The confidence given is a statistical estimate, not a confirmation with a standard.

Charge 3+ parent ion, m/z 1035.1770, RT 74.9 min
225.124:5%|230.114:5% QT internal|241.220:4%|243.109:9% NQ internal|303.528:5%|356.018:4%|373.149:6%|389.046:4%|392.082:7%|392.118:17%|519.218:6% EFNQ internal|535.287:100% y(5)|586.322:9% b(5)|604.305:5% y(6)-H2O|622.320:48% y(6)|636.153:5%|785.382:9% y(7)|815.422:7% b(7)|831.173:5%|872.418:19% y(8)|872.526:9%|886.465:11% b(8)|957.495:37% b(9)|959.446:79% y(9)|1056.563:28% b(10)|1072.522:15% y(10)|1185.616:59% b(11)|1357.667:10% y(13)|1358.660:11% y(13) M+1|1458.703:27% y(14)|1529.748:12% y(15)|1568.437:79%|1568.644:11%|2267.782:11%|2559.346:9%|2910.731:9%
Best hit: KQTDLTQAAVEFNQATGDLLSSYSPGSFK
Confidence in the match: confident
Elemental formula: C136H211N35O48
Theoretical neutral mass: 3102.5146 Da
Mass error: -1.7 ppm
Explained intensity: 73%
Cleavages seen: 15 of 28
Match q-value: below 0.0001
Precursor neutral mass: 3102.509 Da
Residues whose order the peaks leave open: K1-L5, T6-Q7, F12-Q14, G17-L19, P25-K29

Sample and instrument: Biological source: Schistosoma mansoni. The sample: material: esophageal fragment; time: adult, 45 days after mouse infection. The peptides result from digestion with trypsin.